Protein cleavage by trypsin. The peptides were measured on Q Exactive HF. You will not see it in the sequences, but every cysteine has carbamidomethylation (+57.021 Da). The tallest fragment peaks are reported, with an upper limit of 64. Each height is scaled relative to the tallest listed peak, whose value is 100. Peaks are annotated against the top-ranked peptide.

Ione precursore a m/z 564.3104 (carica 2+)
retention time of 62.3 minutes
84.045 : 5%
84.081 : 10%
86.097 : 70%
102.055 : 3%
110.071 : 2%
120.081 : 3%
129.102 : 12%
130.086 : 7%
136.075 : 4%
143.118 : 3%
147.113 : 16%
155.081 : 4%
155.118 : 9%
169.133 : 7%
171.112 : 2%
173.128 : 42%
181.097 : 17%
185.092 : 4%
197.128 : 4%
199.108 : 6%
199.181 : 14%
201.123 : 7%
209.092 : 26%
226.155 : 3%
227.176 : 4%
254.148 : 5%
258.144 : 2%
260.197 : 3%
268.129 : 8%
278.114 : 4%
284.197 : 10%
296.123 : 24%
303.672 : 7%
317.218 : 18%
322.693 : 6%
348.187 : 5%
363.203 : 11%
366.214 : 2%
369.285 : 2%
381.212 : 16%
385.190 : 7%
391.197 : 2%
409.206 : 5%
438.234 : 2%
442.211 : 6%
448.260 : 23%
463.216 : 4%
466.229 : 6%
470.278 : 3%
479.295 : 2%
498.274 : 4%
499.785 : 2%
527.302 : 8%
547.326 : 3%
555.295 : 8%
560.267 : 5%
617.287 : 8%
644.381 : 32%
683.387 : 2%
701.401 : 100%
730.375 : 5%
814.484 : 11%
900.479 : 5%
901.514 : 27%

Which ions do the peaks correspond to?
147.113: y1 +K, 260.197: y2 +I, 317.218: y3 +G, 448.260: y4 +M, 547.326: y5 +V, 644.381: y6 +P, 322.693: y6^2+, 701.401: y7 +G, 814.484: y8 +L, 901.514: y9 +S, 499.785: y10^2+ +P, 129.102: y1-H2O, 130.086: y1-NH3, 209.092: b2-H2O, 296.123: b3-H2O, 409.206: b4-H2O, 466.229: b5-H2O, 102.055: a1, 199.108: a2, 143.118: LG-CO internal, 155.081: GP internal, 169.133: PV-CO internal, 171.112: LG internal, 173.128: SL-CO internal, 185.092: PS internal, 197.128: PV internal, 201.123: SL internal, 254.148: GPV internal, 258.144: SLG internal, 385.190: GPVM internal, 498.274: PVMGI internal, 84.045: imm(E-H2O), 84.081: imm(K-NH3), 86.097: imm(L/I)

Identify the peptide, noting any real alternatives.
EPSLGPVMGIK (confidence 99%)